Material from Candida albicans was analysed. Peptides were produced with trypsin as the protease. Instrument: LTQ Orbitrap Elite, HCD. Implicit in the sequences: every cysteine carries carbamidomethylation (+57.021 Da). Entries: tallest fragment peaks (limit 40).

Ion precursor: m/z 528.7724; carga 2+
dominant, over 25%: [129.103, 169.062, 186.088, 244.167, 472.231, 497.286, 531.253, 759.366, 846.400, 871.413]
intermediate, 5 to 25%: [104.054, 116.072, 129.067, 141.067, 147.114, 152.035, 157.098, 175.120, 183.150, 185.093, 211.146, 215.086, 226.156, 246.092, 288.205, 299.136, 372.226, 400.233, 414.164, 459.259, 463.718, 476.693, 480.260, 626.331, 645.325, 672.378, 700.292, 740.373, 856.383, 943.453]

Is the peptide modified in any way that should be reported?
No, none to report.

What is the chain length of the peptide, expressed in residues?
11 residues long.

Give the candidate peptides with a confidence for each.
LPSNDASGAPK
Reliability: near certain
Close rivals: none

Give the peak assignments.
y1-H2O at 129.103 | y1 at 147.114 | a2 at 183.150 | b2 at 211.146 | y2-H2O at 226.156 | y2 at 244.167 | PSN internal at 299.136 | y4 at 372.226 | PSND internal at 414.164 | y5 at 459.259 | y10-NH3++ at 463.718 | y10++ at 472.231 | y7 at 645.325 | y8 at 759.366 | y9 at 846.400 | y10 at 943.453